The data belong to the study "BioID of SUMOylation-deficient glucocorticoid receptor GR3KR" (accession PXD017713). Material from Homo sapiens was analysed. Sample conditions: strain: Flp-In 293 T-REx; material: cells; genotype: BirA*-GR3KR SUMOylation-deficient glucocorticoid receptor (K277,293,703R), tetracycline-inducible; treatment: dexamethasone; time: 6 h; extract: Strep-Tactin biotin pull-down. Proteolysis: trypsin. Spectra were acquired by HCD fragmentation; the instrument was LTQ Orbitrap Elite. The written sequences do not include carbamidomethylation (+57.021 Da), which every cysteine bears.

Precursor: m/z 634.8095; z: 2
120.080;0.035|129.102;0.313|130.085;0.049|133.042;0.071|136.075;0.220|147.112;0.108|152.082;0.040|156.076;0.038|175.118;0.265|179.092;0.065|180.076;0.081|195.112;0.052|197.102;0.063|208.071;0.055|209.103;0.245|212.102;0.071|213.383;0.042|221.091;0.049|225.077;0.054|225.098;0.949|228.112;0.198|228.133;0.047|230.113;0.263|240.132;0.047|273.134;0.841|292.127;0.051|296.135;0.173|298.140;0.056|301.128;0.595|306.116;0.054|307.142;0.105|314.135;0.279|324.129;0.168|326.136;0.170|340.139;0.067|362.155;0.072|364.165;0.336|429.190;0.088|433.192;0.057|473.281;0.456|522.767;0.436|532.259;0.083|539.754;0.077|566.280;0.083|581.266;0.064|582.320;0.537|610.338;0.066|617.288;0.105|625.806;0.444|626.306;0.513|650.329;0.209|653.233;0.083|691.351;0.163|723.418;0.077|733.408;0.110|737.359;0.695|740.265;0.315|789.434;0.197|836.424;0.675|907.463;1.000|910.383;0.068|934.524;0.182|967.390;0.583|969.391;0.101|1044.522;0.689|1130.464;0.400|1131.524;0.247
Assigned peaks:
175.12	y1 +R
650.33	y6
737.36	y7 +S
836.42	y8 +V
907.46	y9 +A
1044.52	y10 +H
522.77	y10++
566.28	y11++ +S
225.10	b2 +HS
362.16	b3 +H
433.19	b4 +A
532.26	b5 +V
197.10	a2
625.81	prec-H2O++
209.10	int HA
296.14	int SHA
626.31	prec-H2O++ M+1
Putative IDs: {"HSHAVSTAAMTR": "high, 99%"}
Formula: C51H85N19O17S
Calculated monoisotopic mass: 1267.6092 Da
Error: -3.7 ppm
Intensity explained: 44%
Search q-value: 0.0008
Protein: Host cell factor 1 (HCFC1, P51610)
Taxon: Homo sapiens
Observed mass: 1267.604 Da
Residues whose order the peaks leave open: T7-T11
Probably mixed in: HYGAVSCEGCK [z=2] - y1 147.11, b2 301.13, y2 307.14, y3 364.17, b4 429.19, y5 653.23, y6 740.27, y9 967.39, y10 1130.46